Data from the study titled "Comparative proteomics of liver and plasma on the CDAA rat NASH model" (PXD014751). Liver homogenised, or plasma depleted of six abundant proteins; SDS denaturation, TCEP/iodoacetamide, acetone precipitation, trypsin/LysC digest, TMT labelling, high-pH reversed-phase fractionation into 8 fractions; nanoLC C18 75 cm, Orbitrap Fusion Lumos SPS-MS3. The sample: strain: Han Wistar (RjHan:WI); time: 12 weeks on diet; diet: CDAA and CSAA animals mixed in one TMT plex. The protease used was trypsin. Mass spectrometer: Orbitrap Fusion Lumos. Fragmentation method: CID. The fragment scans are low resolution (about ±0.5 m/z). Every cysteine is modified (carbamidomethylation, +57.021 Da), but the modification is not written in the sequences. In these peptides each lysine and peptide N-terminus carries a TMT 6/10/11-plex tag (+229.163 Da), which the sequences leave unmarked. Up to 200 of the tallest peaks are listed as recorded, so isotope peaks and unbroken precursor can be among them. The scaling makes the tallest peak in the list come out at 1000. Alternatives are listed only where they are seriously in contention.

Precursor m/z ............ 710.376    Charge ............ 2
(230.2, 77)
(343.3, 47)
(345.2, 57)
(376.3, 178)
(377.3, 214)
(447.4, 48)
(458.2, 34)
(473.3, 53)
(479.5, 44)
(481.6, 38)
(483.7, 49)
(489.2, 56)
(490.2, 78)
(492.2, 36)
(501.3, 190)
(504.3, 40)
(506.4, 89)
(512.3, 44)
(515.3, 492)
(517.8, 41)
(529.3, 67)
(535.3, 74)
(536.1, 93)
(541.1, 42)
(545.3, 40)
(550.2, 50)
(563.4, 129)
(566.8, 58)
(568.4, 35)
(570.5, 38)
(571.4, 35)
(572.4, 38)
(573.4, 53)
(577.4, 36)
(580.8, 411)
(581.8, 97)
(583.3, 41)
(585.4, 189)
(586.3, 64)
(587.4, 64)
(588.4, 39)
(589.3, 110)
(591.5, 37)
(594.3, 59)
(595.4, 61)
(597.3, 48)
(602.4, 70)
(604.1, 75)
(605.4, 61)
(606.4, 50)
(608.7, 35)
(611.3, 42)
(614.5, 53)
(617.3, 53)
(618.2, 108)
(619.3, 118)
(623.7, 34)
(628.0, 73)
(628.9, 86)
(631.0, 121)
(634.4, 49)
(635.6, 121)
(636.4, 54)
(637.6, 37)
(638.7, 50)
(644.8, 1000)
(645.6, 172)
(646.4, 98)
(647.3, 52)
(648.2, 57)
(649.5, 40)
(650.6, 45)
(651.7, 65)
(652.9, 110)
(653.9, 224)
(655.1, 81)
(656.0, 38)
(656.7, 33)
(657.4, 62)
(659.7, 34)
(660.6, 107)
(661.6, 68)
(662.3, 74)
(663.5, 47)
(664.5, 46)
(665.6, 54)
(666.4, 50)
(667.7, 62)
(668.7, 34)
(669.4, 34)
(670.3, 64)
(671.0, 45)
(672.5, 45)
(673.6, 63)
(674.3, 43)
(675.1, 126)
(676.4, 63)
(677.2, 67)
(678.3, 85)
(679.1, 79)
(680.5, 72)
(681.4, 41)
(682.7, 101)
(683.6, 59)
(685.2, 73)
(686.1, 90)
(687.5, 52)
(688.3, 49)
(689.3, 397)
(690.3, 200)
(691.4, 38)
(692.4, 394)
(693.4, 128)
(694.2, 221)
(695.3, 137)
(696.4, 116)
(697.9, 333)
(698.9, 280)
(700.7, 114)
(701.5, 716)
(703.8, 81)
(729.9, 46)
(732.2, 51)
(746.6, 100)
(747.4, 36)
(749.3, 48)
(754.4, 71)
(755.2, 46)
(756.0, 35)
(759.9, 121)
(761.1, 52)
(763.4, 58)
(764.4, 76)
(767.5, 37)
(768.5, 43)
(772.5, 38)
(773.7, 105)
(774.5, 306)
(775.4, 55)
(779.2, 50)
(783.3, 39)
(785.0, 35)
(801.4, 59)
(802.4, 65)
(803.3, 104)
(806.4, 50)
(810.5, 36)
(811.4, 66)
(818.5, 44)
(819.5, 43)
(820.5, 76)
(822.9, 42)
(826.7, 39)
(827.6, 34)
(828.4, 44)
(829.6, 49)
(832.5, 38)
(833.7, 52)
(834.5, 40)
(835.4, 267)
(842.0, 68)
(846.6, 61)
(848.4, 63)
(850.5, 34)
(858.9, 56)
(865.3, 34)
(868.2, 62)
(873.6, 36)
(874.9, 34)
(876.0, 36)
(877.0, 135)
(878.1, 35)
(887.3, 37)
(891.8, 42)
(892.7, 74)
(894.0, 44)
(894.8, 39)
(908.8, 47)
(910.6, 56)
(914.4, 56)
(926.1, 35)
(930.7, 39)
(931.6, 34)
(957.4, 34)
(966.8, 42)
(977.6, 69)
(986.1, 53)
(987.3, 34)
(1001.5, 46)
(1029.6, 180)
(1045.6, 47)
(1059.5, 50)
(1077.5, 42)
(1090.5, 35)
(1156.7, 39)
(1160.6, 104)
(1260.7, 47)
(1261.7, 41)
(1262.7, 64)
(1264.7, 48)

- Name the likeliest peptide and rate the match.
  IYITDGHMQL (prob. 0.99)

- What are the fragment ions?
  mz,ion
644.8,b9 2+
701.5,prec-H2O 2+
515.3,b7 2+
580.8,b8 2+
692.4,a4
835.4,b5
585.4,y5
1029.6,b7
619.3,b3
1160.6,b8
506.4,b2
586.3,y5 isotope
801.4,y7
914.4,y8
343.3,b1
1077.5,y9
591.5,a3

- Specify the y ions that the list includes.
  y5, y7, y8 and y9.